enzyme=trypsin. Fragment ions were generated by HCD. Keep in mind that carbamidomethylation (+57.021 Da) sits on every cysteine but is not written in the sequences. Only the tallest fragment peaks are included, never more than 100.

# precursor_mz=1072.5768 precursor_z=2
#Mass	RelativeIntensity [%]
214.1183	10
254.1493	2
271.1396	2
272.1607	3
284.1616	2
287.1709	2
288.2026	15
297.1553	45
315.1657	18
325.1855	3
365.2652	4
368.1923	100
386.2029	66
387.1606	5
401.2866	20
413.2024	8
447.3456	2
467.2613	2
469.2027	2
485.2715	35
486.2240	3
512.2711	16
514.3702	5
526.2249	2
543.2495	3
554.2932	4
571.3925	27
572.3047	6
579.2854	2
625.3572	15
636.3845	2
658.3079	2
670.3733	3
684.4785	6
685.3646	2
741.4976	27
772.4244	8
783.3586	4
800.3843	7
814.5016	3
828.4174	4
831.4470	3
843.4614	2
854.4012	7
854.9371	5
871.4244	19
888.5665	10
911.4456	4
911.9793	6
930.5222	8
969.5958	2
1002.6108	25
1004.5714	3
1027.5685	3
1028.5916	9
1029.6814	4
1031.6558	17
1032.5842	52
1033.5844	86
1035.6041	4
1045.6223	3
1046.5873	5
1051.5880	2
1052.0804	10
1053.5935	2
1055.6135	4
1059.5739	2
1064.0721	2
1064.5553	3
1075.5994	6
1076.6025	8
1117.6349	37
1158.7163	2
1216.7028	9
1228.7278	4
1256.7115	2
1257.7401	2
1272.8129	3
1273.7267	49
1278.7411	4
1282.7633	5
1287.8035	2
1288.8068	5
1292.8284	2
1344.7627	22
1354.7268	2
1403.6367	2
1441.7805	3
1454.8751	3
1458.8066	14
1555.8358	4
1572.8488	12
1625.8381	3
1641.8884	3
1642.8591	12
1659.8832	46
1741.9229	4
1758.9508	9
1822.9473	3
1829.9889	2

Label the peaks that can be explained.
288.2026 y2 +LR
401.2866 y3 +L
514.3702 y4 +L
571.3925 y5 +G
684.4785 y6 +L
741.4976 y7 +G
888.5665 y8 +F
1002.6108 y9 +N
1117.6349 y10 +D
1216.7028 y11 +V
1273.7267 y12 +G
1344.7627 y13 +A
1458.8066 y14 +N
1572.8488 y15 +N
1659.8832 y16 +S
1758.9508 y17 +V
1829.9889 y18 +A
214.1183 b2 +[Carbamyl]-GL
315.1657 b3 +T
386.2029 b4 +A
485.2715 b5 +V
572.3047 b6 +S
800.3843 b8 +NN
871.4244 b9 +A
1441.7805 y14-NH3
1642.8591 y16-NH3
1741.9229 y17-NH3
297.1553 b3-H2O
368.1923 b4-H2O
467.2613 b5-H2O
554.2932 b6-H2O
783.3586 b8-NH3
854.4012 b9-NH3
287.1709 a3
1064.0721 precursor-NH3++
254.1493 int(TAV-H2O)
272.1607 int(TAV)
387.1606 int(SNNA)

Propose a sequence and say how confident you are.
1. [Carbamyl]-GLTAVSNNAGVDNFGLGLLLR, probability 0.99

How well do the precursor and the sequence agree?
Error +0.2 ppm vs. calculated m/z 1072.5766.

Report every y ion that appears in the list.
y2, y3, y4, y5, y6, y7, y8, y9, y10, y11, y12, y13, y14, y15, y16, y17 and y18.